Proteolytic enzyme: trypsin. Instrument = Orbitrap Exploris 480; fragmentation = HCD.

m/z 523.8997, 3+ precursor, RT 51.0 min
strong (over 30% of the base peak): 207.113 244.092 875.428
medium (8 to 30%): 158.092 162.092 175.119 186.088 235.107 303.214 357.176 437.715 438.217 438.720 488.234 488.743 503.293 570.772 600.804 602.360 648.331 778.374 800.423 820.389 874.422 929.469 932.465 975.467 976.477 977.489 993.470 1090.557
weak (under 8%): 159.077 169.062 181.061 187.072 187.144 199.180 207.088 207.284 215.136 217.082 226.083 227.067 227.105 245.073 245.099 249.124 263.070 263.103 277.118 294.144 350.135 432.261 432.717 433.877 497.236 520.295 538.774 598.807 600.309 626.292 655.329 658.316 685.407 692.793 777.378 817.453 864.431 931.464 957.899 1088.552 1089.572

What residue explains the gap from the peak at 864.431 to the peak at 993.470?
The gap is 129.039, which matches glutamate (E), residue mass 129.043.

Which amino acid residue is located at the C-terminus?
Arginine (R)

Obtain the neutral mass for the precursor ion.
1568.677 Da, obtained as 3 × (m/z − 1.00728).

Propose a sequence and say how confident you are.
NADEFEDM[+15.9949]VAEKR [confident, 99%]

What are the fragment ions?
158.092: a2
169.062: b2-NH3
175.119: y1
186.088: b2
303.214: y2
432.261: y3
432.717: y7++
488.234: y8-H2O++
497.236: y8++
503.293: y4
538.774: y9-CH4SO++
570.772: y9++
602.360: y5
626.292: y10-H2O++
800.423: y7-CH4SO
864.431: y7
929.469: y8-CH4SO
975.467: y8-H2O
993.470: y8

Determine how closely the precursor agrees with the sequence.
With a calculated m/z of 523.8998, the error comes to -0.3 ppm.

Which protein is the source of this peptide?
Large ribosomal subunit protein uL16 (Rpl10, Q6ZWV3), residues 177 to 189; it is shared, with other genes numbering 1.